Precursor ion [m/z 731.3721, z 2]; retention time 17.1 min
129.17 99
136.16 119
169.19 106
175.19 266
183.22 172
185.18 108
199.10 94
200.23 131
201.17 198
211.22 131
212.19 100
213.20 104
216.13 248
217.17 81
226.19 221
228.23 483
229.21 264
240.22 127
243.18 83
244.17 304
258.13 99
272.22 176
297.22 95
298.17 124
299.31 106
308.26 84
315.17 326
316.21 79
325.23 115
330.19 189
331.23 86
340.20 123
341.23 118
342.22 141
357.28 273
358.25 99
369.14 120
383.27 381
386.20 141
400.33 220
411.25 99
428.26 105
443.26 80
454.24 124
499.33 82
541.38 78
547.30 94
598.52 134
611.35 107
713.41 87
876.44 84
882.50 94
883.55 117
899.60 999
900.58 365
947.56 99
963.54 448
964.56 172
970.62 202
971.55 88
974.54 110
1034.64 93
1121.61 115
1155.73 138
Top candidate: LNEAAPAAITSTM(ox)R
Confidence in the match: high
Mods: oxidation on M13 | Calculated mass: 1460.7293 Da | Mass error: +0.2 ppm | Bonds covered: 6 of 13 | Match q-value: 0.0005 | Taxon: Apis mellifera | Observed mass: 1460.730 Da | Order taken from the database: L1-N2, P6-I9, T10-M13
Ion assignments: y1 (175.19), a2 (200.23), b2-NH3 (211.22), b2 (228.23), b3-NH3 (340.20), b3 (357.28), a4 (400.33), b4-NH3 (411.25), b4 (428.26), b5 (499.33), y5 (611.35), y9 (963.54), y9 isotope (964.56), y10 (1034.64)

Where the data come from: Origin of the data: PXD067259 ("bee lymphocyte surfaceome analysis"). Material from Apis mellifera was analysed. Experimental condition: material: hemocytes; extract: cell-surface tryptic shaving peptides. Enzymatic digestion was performed using trypsin. Fragmentation by HCD; spectra measured on Orbitrap Exploris 240. MS2 resolution: low (0.5 m/z tolerance).